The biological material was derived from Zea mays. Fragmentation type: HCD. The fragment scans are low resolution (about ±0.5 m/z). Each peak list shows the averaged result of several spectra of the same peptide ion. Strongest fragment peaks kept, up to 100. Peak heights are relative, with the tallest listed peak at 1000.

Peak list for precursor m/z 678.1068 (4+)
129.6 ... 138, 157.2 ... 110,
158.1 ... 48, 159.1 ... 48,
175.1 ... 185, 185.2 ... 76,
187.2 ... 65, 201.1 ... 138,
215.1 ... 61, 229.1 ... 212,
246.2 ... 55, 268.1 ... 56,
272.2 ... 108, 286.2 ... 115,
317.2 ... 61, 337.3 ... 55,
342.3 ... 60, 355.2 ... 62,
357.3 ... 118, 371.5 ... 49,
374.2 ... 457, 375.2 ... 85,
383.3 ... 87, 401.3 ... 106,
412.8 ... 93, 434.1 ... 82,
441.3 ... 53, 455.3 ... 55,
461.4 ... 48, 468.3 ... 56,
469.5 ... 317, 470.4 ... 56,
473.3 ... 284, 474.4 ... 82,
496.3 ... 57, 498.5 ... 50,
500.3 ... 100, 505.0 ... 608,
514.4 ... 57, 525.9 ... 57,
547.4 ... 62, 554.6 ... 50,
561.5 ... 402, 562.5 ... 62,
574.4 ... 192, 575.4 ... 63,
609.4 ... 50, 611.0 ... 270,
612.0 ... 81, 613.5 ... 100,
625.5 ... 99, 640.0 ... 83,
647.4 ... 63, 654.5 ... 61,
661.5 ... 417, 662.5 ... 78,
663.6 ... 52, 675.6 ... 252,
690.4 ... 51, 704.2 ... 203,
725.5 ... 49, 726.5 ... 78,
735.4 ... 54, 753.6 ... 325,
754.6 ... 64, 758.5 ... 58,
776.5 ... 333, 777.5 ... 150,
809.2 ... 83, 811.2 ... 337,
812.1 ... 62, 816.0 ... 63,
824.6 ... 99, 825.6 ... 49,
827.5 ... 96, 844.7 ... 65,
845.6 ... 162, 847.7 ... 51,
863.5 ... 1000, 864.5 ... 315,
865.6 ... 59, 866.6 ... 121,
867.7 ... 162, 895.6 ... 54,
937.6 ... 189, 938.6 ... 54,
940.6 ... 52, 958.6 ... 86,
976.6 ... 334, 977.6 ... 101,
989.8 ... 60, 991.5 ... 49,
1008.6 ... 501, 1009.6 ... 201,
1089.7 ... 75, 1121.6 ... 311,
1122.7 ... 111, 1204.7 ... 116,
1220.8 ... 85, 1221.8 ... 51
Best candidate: KHDVSGEIAAIVEGVDIISDSTVGAAR
Conf.: 0.99
Modified residues: none | Chemical formula: C115H193N33O42 | Calculated monoisotopic mass: 2708.3981 Da | Share of listed intensity explained: 71% | Residues whose order the peaks leave open: K1-I8
Fragment assignments:
  863.5 y9
  505.0 b10^2
  1008.6 b10
  374.2 y4
  661.5 y7
  561.5 b11^2
  811.2 b16^2
  976.6 y10
  776.5 y8
  753.6 b15^2 or b7
  469.5 b9^2
  864.5 y9 isotope
  1121.6 b11
  473.3 y5
  611.0 b12^2
  675.6 b13^2
  229.1 y2-17
  704.2 b14^2
  1009.6 b10 isotope
  574.4 y6
  937.6 b9
  175.1 y1
  867.7 b17^2
  777.5 y8 isotope
  866.6 b8
  357.3 y4-17
  1204.7 y12
  1122.7 b11 isotope
  157.2 y1-18
  977.6 y10 isotope
  958.6 y10-18 or b19-18^2
  1220.8 b12
  375.2 y4 isotope
  434.1 b8^2
  474.4 y5 isotope
  662.5 y7 isotope
  1089.7 y11
  575.4 y6 isotope
  317.2 y3
  758.5 y8-18
  246.2 y2
  938.6 b9 isotope
  735.4 b7-18
  1221.8 b12 isotope